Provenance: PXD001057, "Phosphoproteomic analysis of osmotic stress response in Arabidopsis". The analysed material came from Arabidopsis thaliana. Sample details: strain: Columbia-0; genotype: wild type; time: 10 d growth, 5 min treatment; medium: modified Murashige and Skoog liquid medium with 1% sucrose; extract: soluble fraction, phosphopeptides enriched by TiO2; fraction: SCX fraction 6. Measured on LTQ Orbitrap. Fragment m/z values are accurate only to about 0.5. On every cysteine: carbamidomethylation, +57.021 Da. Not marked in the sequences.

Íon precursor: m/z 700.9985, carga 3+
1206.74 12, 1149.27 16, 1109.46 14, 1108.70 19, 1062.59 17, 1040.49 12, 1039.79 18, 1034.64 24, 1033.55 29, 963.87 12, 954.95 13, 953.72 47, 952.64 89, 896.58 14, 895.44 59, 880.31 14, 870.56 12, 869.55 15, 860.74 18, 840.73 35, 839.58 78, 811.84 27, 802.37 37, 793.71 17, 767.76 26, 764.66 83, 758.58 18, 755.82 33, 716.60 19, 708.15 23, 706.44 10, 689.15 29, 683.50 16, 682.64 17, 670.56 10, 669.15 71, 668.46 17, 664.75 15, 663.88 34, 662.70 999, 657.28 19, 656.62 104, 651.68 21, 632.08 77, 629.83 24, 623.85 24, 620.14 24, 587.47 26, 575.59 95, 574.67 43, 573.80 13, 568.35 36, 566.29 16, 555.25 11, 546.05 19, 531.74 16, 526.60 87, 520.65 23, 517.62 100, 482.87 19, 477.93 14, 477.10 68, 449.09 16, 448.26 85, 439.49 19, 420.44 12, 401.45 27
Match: LIHPLPPALSS[+79.9663]PETS[+79.9663]PER (fairly high, 90%) or LIHPLPPALSS[+79.9663]PET[+79.9663]SPER (very low, 5%)
Localization is not certain.
Modifications: phosphorylation on S11 and phosphorylation on S15; Monoisotopic mass: 2099.9694 Da; Mass error: +2.0 ppm; Matched intensity: 30%; Cleavages seen: 7 of 17; Protein match: Serine/threonine-protein phosphatase BSL2 (BSL2, Q9SJF0); Taxon: Arabidopsis thaliana; Precursor neutral mass: 2099.974 Da
Explained peaks, assuming the first:
401.45  y3
448.26  y7++
477.10  b9++
520.65  b10++
526.60  y9-H3PO4++
568.35  y4
575.59  y9++
632.08  y10++
764.66  y13++
767.76  b14++
839.58  b8
840.73  b8 iso1
895.44  y7
896.58  y7 iso1
952.64  b9
953.72  b9 iso1